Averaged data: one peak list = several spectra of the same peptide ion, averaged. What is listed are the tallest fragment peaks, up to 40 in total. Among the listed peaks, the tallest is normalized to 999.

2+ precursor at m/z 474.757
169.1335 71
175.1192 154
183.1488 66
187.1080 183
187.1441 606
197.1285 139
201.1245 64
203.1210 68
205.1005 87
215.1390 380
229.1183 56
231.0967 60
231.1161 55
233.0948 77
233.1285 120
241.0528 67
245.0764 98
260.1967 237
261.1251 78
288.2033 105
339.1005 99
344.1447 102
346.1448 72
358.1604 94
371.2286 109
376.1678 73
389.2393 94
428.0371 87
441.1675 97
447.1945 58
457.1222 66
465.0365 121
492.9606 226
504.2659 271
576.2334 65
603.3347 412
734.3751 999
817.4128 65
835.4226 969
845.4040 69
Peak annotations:
187.1441 a2
197.1285 b2-18
203.1210 int(MV-28)
205.1005 int(TM-28)
215.1390 b2
231.1161 int(MV)
233.0948 int(TM)
245.0764 int(DE)
260.1967 y2
344.1447 int(VDE)
346.1448 int(MVD)
358.1604 int(DEL)
371.2286 y3-18
389.2393 y3
447.1945 int(TMVD)
504.2659 y4
603.3347 y5
734.3751 y6
817.4128 y7-18
835.4226 y7
Best candidate: ITMVDELK, high
Mods: none
Elemental formula: C41H73N9O14S
Calculated mass: 947.4998 Da
Source protein: Adenylosuccinate lyase (purB, P0AB89)
Residues the ladder does not order: L7-K8

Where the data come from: Sample origin: Escherichia coli. Which fragmentation method? HCD.